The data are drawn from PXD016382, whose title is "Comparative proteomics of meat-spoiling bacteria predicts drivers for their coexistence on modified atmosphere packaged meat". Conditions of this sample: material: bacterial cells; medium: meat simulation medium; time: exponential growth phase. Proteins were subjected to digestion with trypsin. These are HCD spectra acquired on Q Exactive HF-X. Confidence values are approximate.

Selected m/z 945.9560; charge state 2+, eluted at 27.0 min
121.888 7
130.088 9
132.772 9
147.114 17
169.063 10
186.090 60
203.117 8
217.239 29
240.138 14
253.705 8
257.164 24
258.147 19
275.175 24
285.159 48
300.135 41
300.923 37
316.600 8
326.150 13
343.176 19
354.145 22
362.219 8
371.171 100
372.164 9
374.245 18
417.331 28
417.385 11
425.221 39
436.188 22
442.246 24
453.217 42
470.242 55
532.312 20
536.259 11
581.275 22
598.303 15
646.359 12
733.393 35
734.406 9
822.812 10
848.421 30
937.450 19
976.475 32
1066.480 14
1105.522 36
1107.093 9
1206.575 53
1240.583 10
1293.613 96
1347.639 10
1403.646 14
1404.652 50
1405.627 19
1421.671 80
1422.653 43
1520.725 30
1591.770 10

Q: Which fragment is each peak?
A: y1 at 147.114 | y2 at 275.175 | y3 at 374.245 | y5 at 532.312 | y6 at 646.359 | y7 at 733.393 | y8 at 848.421 | y9 at 976.475 | y10 at 1105.522 | y11 at 1206.575 | y12 at 1293.613 | y13 at 1421.671 | y14 at 1520.725 | y15 at 1591.770 | b2 at 186.090 | b3 at 300.135 | b4 at 371.171 | b5 at 470.242 | b6 at 598.303 | y1-17 at 130.088 | y2-18 at 257.164 | y2-17 at 258.147 | y13-18 at 1403.646 | y13-17 at 1404.652 | b2-17 at 169.063 | b4-17 at 354.145 | b5-17 at 453.217 | b6-17 at 581.275 | a4 at 343.176 | a5 at 442.246 | precursor-17^2 at 937.450 | int. NAV at 285.159

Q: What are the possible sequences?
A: GQNAVQSTEQDSNGTVQK [99%]

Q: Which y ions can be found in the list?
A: y1, y2, y3, y5, y6, y7, y8, y9, y10, y11, y12, y13, y14 and y15.